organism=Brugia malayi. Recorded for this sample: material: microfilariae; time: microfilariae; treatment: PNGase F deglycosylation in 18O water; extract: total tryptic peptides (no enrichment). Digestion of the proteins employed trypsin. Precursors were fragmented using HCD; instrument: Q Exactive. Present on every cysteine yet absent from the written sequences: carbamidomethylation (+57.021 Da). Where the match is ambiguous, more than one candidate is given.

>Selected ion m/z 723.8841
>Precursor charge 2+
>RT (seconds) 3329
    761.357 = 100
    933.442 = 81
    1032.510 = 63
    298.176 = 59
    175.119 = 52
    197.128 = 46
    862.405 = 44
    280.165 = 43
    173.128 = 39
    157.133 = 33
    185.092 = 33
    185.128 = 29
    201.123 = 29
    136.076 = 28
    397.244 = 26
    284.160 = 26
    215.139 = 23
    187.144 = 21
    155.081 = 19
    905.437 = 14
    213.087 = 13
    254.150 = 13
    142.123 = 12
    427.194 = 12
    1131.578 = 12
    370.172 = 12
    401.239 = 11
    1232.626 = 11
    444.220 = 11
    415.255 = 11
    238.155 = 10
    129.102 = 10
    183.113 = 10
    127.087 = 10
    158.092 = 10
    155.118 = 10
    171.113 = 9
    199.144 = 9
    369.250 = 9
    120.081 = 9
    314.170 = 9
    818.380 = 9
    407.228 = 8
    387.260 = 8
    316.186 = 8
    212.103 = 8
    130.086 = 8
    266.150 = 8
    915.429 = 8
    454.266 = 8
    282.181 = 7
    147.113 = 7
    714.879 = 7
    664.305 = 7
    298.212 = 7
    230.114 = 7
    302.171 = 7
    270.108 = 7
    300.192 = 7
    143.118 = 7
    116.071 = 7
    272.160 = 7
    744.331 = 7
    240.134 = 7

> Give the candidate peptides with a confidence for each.
ITTVVATPGYGPDR
Certainty: 99%

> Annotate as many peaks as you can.
internal PG-CO = 127.09, imm(Y) = 136.08, internal VA-CO = 143.12, internal PG = 155.08, y1-NH3 = 158.09, internal VA = 171.11, internal TV-CO = 173.13, y1 = 175.12, internal TV-H2O = 183.11, internal PD-CO = 185.09, a2 = 187.14, b2-H2O = 197.13, internal VV = 199.14, internal TV = 201.12, internal PD = 213.09, b2 = 215.14, internal VAT-H2O = 254.15, internal GPD = 270.11, internal VAT = 272.16, internal TVV-H2O = 282.18, internal TTV-H2O = 284.16, b3-H2O = 298.18, internal TVV = 300.19, internal TTV = 302.17, b3 = 316.19, y3-NH3 = 370.17, a4 = 387.26, b4-H2O = 397.24, internal TTVV = 401.24, b4 = 415.26, y4-NH3 = 427.19, y4 = 444.22, y6 = 664.31, parent-H2O 2+ = 714.88, y7-NH3 = 744.33, y7 = 761.36, y8 = 862.41, y9-H2O = 915.43, y9 = 933.44, y10 = 1032.51, y11 = 1131.58, y12 = 1232.63

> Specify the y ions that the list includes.
y1, y4, y6, y7, y8, y9, y10, y11 and y12.

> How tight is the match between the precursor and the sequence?
That is an error of +1.5 ppm, since the calculated m/z is 723.8830.